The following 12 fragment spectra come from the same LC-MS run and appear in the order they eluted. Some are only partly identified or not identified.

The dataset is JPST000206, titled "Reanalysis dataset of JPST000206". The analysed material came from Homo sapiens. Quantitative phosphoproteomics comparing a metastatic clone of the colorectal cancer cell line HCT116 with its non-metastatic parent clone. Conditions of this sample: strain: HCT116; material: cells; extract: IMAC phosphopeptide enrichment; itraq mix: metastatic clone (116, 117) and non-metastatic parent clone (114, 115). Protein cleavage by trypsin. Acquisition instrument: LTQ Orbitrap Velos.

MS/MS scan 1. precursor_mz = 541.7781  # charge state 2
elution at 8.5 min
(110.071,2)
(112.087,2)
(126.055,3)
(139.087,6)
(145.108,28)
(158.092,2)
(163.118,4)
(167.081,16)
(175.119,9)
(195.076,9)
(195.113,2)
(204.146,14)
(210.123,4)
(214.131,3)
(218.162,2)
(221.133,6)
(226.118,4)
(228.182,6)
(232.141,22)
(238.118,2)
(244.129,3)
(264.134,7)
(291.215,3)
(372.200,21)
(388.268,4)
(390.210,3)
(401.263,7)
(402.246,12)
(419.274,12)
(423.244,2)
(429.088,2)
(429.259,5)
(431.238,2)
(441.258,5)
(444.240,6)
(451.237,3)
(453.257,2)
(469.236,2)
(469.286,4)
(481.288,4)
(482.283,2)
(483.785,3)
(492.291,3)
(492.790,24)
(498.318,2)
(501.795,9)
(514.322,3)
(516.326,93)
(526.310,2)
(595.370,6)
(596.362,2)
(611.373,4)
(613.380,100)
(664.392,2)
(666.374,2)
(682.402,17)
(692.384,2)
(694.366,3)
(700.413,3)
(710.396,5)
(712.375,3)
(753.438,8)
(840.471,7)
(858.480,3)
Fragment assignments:
- y1, 291.215
- y2, 419.274
- y3, 516.326
- y4, 613.380
- b1, 232.141
- y2-H2O, 401.263
- y2-NH3, 402.246
- y3-H2O, 498.318
- y4-H2O, 595.370
- y5-H3PO4, 682.402
- y6-H3PO4, 753.438
- b3-H3PO4, 372.200
- b6-H3PO4, 694.366
- a1, 204.146
- precursor-H3PO4++, 492.790
- internal PP, 195.113
- internal PQ, 226.118
- intact tag, 145.108
Leading candidate: [iTRAQ4plex]-SAS[Phospho]PPQK[iTRAQ4plex] (secure)

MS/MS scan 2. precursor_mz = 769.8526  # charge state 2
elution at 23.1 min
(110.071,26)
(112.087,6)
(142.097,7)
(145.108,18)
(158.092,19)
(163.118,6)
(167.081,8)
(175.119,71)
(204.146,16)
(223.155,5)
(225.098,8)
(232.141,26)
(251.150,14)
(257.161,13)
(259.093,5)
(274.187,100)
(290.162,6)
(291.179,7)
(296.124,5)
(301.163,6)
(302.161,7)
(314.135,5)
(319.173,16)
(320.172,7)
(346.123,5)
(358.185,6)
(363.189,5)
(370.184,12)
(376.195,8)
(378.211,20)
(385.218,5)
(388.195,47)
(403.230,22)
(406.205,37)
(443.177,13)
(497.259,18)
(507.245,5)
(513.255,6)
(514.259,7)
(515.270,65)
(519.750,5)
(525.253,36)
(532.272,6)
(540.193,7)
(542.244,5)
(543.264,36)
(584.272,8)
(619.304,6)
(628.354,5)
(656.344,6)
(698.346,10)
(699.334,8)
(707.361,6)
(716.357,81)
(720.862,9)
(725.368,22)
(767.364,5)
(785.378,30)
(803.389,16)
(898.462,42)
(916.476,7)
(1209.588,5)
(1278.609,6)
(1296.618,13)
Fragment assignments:
- y1, 175.119
- y2, 274.187
- y3, 403.230
- y4, 532.272
- y5, 619.304
- y6, 716.357
- b1, 232.141
- b2, 319.173
- b3, 406.205
- b4, 543.264
- b5, 656.344
- y1-NH3, 158.092
- y2-NH3, 257.161
- y3-H2O, 385.218
- y4-H2O, 514.259
- y6-H2O, 698.346
- y6-NH3, 699.334
- y7-H3PO4, 785.378
- y8-H3PO4, 898.462
- y11-H3PO4, 1209.588
- b2-H2O, 301.163
- b3-H2O, 388.195
- b4-H2O, 525.253
- b6-H3PO4, 725.368
- b6-H3PO4++, 363.189
- b9-H3PO4++, 519.750
- b10-H3PO4++, 584.272
- a1, 204.146
- a2, 291.179
- a3, 378.211
- a4, 515.270
- a5, 628.354
- precursor-H3PO4++, 720.862
- internal HL-CO, 223.155
- internal SH, 225.098
- internal HL, 251.150
- internal EE, 259.093
- internal PSE-H2O, 296.124
- internal PSE, 314.135
- internal SEE, 346.123
- internal PSEE, 443.177
- internal PSEEV, 542.244
- imm(H), 110.071
- imm(R-NH3), 112.087
- intact tag, 145.108
- b2 isotope, 320.172
Leading candidate: [iTRAQ4plex]-SSSHLS[Phospho]PSEEVR (secure)

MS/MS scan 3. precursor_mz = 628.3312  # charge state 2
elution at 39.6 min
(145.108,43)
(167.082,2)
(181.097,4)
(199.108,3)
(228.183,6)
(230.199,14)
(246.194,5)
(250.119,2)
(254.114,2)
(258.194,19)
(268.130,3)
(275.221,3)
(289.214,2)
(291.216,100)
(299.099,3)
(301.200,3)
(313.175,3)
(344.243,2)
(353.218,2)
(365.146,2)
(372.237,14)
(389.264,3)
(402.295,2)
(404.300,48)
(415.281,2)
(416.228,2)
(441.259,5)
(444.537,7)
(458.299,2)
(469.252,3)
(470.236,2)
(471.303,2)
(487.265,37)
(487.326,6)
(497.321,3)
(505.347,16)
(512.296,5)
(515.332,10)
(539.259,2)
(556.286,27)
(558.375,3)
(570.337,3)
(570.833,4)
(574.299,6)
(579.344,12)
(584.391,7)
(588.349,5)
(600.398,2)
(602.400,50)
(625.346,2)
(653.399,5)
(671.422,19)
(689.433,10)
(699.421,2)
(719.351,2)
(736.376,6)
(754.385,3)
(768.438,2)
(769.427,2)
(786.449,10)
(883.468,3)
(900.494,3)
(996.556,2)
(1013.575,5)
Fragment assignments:
- y1, 291.216
- y2, 404.300
- y3, 505.347
- y4, 602.400
- b1, 258.194
- b2, 372.237
- b3, 487.265
- y4-H2O, 584.391
- y5-H3PO4, 671.422
- y6-H3PO4, 786.449
- y7-H3PO4, 900.494
- b3-H2O, 469.252
- b3-NH3, 470.236
- b4-H3PO4, 556.286
- b6-H3PO4, 754.385
- a1, 230.199
- a2, 344.243
- precursor-H3PO4++, 579.344
- internal PT-H2O, 181.097
- internal PT, 199.108
- intact tag, 145.108
Leading candidate: [iTRAQ4plex]-LNDS[Phospho]PTLK[iTRAQ4plex] (secure)

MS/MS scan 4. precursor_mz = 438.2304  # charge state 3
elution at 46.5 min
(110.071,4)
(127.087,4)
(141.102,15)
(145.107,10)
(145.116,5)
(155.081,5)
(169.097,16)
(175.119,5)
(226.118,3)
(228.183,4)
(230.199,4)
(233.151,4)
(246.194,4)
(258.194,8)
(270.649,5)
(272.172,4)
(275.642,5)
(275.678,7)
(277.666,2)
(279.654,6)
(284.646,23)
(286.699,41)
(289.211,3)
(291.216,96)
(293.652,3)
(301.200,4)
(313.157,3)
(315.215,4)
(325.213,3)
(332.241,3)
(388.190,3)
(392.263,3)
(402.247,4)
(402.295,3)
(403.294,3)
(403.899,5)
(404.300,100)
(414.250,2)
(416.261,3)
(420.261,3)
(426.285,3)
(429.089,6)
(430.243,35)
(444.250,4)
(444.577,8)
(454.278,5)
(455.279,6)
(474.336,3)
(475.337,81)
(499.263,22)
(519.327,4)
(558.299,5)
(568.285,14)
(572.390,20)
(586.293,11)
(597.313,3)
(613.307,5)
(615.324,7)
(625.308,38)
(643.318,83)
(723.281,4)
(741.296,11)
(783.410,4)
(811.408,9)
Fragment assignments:
- y1, 291.216
- y2, 404.300
- y3, 475.337
- y4, 572.390
- y4++, 286.699
- b1, 258.194
- b2, 315.215
- b3, 430.243
- b6, 741.296
- b4-H3PO4, 499.263
- b5-H3PO4, 586.293
- b6-H3PO4, 643.318
- b6-H2O, 723.281
- b8-H3PO4, 811.408
- a1, 230.199
- a3, 402.247
- internal GP-CO, 127.087
- internal PA-CO, 141.102
- internal GP, 155.081
- internal PA, 169.097
- internal GPA, 226.118
- internal SGPA, 313.157
- intact tag, 145.107
Leading candidate: [iTRAQ4plex]-LGDS[Phospho]SGPALK[iTRAQ4plex] (probable); alternatively [iTRAQ4plex]-LGDSS[Phospho]GPALK[iTRAQ4plex] (outside chance)

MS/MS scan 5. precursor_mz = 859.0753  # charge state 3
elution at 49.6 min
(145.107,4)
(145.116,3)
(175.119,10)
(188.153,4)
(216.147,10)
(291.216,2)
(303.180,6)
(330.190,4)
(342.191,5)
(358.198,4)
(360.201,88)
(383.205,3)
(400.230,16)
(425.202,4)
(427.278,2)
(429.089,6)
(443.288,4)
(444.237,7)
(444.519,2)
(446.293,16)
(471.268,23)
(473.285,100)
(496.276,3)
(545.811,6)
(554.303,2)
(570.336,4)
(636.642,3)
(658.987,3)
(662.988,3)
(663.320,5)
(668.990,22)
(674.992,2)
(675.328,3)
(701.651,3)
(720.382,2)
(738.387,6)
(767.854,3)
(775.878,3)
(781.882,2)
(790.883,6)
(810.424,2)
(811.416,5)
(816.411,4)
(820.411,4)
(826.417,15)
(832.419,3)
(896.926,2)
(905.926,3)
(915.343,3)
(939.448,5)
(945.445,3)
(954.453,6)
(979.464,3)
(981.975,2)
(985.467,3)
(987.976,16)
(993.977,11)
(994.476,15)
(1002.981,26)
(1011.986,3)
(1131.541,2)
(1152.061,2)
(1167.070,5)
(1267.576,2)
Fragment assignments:
- y1, 175.119
- y3, 400.230
- y4, 471.268
- b1, 216.147
- b2, 303.180
- b3, 360.201
- b4, 473.285
- b5, 570.336
- y3-NH3, 383.205
- y5-H3PO4, 554.303
- y7-H3PO4, 738.387
- y9-H3PO4++, 496.276
- y10-H3PO4++, 545.811
- y14-H3PO4++, 790.883
- y16-H3PO4++, 905.926
- y17-H3PO4++, 954.453
- y18-H3PO4++, 1002.981
- y21-H3PO4++, 1131.541
- b3-H2O, 342.191
- b21-H3PO4++, 1152.061
- a1, 188.153
- precursor-H3PO4+++, 826.417
- internal PPTE, 425.202
- intact tag, 145.107
Leading candidate: [iTRAQ4plex]-ASGLPPTESNC[Carbamidomethyl]EVPRPST[Phospho]APQR (favoured); alternatively [iTRAQ4plex]-ASGLPPTESNC[Carbamidomethyl]EVPRPS[Phospho]TAPQR (outside chance)

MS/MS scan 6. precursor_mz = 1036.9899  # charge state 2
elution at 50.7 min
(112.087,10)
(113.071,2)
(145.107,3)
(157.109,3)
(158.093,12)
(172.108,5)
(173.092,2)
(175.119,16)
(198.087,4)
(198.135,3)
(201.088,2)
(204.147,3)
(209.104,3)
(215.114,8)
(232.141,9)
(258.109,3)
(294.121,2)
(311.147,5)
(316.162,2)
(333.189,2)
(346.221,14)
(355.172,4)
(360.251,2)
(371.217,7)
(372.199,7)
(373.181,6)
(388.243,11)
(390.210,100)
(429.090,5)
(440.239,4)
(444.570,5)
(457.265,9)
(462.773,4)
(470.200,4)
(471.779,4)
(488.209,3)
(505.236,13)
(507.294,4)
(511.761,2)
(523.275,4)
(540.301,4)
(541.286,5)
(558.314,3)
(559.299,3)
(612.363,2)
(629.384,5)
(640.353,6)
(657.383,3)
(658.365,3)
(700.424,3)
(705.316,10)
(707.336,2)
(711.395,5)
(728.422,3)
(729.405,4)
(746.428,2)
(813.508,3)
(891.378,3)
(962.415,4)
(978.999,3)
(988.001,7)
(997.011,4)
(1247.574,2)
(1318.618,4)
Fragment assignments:
- y1, 175.119
- y3, 333.189
- y4, 390.210
- y5, 505.236
- y7, 705.316
- y9, 891.378
- y10, 962.415
- y13, 1247.574
- y14, 1318.618
- b1, 232.141
- b2, 388.243
- y1-H2O, 157.109
- y1-NH3, 158.093
- y2-NH3, 215.114
- y3-NH3, 316.162
- y4-H2O, 372.199
- y4-NH3, 373.181
- y5-NH3, 488.209
- b2-NH3, 371.217
- b3-H3PO4, 457.265
- b4-H3PO4, 558.314
- b5-H3PO4, 657.383
- b6-H3PO4, 728.422
- b9-H3PO4++, 507.294
- a1, 204.147
- a2, 360.251
- precursor-H3PO4++, 988.001
- internal TA, 173.092
- internal EA, 201.088
- internal AGE, 258.109
- imm(R-NH3), 112.087
- intact tag, 145.107
Leading candidate: [iTRAQ4plex]-SRS[Phospho]TVALTAAGEAEDGTGR (favoured); alternatively [iTRAQ4plex]-SRST[Phospho]VALTAAGEAEDGTGR (outside chance)

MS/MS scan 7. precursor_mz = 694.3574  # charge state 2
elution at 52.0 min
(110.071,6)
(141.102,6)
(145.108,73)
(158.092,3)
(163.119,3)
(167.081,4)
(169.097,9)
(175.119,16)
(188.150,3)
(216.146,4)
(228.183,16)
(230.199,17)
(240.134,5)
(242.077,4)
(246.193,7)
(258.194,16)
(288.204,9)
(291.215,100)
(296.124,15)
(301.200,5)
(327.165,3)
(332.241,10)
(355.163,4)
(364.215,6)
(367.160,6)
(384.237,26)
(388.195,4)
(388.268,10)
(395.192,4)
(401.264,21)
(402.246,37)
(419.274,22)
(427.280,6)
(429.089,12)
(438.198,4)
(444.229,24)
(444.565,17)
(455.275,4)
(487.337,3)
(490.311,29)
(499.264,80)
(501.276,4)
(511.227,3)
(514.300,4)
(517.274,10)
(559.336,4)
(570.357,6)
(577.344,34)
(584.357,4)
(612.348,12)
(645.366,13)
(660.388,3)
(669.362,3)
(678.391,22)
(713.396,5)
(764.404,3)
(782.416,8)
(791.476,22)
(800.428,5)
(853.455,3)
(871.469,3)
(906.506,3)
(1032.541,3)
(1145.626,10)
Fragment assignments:
- y1, 291.215
- y2, 419.274
- y3, 490.311
- y4, 577.344
- y5, 678.391
- y6, 791.476
- y7, 906.506
- b1, 258.194
- y2-H2O, 401.264
- y2-NH3, 402.246
- y4-H2O, 559.336
- y5-H2O, 660.388
- y9-H3PO4, 1032.541
- b3-H3PO4, 384.237
- b4-H3PO4, 499.264
- b5-H3PO4, 612.348
- b6-H3PO4, 713.396
- b7-H3PO4, 800.428
- b8-H3PO4, 871.469
- a1, 230.199
- precursor-H3PO4++, 645.366
- intact tag, 145.108
Leading candidate: [iTRAQ4plex]-LGS[Phospho]DLTSAQK[iTRAQ4plex] (secure)

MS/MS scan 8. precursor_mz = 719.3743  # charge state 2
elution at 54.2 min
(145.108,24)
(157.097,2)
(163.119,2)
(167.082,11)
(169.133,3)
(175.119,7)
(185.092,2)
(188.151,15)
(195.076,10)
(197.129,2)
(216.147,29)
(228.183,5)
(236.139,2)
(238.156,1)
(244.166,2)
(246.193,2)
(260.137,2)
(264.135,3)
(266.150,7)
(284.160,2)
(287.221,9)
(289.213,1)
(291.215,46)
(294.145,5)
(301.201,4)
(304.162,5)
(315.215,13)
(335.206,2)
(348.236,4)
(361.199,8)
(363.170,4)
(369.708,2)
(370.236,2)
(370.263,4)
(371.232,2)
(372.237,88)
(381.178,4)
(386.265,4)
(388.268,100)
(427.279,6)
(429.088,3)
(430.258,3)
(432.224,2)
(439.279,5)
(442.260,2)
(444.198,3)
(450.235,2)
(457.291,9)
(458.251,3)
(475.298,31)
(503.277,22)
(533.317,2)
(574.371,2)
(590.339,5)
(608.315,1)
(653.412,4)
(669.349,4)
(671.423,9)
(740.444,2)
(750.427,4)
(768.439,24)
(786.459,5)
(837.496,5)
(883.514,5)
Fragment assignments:
- y1, 291.215
- y2, 388.268
- y3, 475.298
- y4, 574.371
- y5, 671.423
- b1, 216.147
- b2, 315.215
- b3, 372.237
- b4, 503.277
- y2-H2O, 370.263
- y3-H2O, 457.291
- y5-H2O, 653.412
- y6-H3PO4, 740.444
- y7-H3PO4, 837.496
- b6-H3PO4, 669.349
- a1, 188.151
- a2, 287.221
- internal VG, 157.097
- internal SP-H2O, 167.082
- internal PV-CO, 169.133
- internal SP, 185.092
- internal PV, 197.129
- internal PVS-H2O, 266.150
- internal PVS, 284.160
- intact tag, 145.108
Leading candidate: [iTRAQ4plex]-AVGMPS[Phospho]PVSPK[iTRAQ4plex] (secure)

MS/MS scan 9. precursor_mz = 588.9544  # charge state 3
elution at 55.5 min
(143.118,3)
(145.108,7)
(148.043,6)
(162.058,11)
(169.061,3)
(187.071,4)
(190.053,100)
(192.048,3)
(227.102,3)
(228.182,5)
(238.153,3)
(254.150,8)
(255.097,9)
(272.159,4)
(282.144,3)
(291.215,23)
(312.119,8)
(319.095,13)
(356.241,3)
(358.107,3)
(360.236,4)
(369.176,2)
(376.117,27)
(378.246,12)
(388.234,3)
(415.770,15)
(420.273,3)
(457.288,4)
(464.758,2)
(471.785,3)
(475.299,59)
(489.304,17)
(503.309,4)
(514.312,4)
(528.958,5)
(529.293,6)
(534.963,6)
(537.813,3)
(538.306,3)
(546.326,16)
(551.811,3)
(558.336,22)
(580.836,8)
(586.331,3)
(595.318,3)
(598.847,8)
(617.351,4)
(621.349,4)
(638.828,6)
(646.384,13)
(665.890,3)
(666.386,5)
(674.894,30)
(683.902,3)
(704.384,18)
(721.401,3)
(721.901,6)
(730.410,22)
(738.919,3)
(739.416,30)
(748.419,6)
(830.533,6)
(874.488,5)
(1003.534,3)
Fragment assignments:
- y1, 291.215
- y2, 378.246
- y3, 475.299
- y3++, 238.153
- y5++, 464.758
- y7++, 595.318
- y8++, 638.828
- b1, 190.053
- b2, 319.095
- b3, 376.117
- y2-H2O, 360.236
- y3-H2O, 457.288
- y4-H3PO4, 558.336
- y5-H3PO4, 830.533
- y5-H3PO4++, 415.770
- y6-H3PO4++, 489.304
- y6-H2O++, 529.293
- y7-H3PO4++, 546.326
- y9-H3PO4++, 646.384
- y10-H3PO4++, 674.894
- y11-H3PO4++, 739.416
- b2-CH4SO, 255.097
- b3-CH4SO, 312.119
- b3-H2O, 358.107
- a1, 162.058
- internal EG-H2O, 169.061
- internal EG, 187.071
- internal FK[iTRAQ4plex], 420.273
- internal SNFK[iTRAQ4plex], 621.349
- intact tag, 145.108
Leading candidate: [Acetyl]-M[Oxidation]EGISNFK[iTRAQ4plex]T[Phospho]PSK[iTRAQ4plex] (secure)

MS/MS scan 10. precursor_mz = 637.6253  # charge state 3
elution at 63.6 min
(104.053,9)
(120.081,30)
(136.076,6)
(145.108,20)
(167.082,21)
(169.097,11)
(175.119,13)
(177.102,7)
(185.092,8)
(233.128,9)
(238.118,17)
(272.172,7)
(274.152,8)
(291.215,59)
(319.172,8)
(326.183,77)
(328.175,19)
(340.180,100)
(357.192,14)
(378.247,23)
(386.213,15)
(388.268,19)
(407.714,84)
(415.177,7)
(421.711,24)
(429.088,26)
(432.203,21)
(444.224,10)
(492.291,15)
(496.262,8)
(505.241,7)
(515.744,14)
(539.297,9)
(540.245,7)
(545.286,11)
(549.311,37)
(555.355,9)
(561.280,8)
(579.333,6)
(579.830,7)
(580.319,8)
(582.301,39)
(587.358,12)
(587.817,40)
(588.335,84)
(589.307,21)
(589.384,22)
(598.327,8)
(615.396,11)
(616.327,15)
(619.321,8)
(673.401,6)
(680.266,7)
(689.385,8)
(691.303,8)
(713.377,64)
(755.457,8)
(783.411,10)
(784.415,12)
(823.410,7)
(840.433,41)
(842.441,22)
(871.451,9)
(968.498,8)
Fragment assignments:
- y1, 291.215
- y2, 378.247
- y3, 492.291
- y4, 549.311
- y6, 783.411
- y7, 840.433
- b2, 319.172
- y5-NH3, 619.321
- y7-NH3, 823.410
- b5-H3PO4, 582.301
- imm(M), 104.053
- imm(F), 120.081
- imm(Y), 136.076
- intact tag, 145.108
Leading candidate: [iTRAQ4plex]-SSPPS[Phospho]PYMGFSGNSK[iTRAQ4plex] (probable)

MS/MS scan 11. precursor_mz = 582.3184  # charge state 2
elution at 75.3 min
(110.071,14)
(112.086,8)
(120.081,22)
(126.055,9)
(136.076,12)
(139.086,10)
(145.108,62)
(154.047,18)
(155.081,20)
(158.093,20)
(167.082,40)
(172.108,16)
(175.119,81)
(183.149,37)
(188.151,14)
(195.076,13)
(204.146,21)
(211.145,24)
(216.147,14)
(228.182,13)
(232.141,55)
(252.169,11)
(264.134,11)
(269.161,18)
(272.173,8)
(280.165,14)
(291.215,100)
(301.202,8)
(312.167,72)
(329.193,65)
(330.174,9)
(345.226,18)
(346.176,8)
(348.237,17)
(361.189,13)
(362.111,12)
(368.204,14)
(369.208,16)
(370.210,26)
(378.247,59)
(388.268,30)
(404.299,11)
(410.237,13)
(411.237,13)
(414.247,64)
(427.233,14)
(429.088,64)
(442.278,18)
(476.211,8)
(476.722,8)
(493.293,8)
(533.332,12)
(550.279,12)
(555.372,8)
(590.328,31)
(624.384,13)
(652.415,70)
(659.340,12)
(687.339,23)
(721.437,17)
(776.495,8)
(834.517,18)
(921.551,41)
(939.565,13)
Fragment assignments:
- y1, 175.119
- y3, 329.193
- y4, 442.278
- y6, 652.415
- b1, 232.141
- b2, 345.226
- y1-NH3, 158.093
- y3-NH3, 312.167
- y7-H3PO4, 721.437
- b3-H3PO4, 414.247
- b5-H3PO4, 624.384
- b7-H3PO4, 834.517
- a1, 204.146
- precursor-H3PO4++, 533.332
- imm(R-NH3), 112.086
- intact tag, 145.108
Leading candidate: [iTRAQ4plex]-SLS[Phospho]PILPGR (secure)

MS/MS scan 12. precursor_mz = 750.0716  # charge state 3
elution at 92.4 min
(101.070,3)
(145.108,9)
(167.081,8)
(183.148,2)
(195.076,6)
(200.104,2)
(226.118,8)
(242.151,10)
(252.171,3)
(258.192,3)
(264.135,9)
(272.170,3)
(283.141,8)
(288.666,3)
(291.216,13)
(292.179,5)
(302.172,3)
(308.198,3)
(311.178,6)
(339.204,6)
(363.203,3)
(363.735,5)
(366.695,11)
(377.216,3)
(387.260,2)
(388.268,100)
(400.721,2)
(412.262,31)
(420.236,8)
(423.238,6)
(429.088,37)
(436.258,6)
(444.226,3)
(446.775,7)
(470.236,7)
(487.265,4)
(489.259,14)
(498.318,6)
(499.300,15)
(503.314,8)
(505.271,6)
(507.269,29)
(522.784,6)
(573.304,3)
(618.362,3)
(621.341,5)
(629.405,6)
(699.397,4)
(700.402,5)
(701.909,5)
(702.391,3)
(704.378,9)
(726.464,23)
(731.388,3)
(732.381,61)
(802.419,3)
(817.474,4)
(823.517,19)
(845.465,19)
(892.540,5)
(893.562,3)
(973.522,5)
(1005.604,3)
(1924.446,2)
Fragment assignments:
- y1, 291.216
- y2, 388.268
- y4, 629.405
- y5, 726.464
- y5++, 363.735
- y6, 823.517
- y6++, 412.262
- b1, 292.179
- b2, 420.236
- b3, 507.269
- b5, 732.381
- b6, 845.465
- b7, 973.522
- y3-H2O, 498.318
- y3-NH3, 499.300
- y7-H3PO4, 892.540
- y7-H3PO4++, 446.775
- y8-H3PO4++, 503.314
- b3-H2O, 489.259
- a5, 704.378
- a6, 817.474
- internal QA, 200.104
- internal PQ, 226.118
- internal QI, 242.151
- internal PPL, 308.198
- internal PQI, 339.204
- internal PPLQ, 436.258
- imm(Q), 101.070
- intact tag, 145.108
Leading candidate: [iTRAQ4plex]-FQSPQIQATIS[Phospho]PPLQPK[iTRAQ4plex] (secure)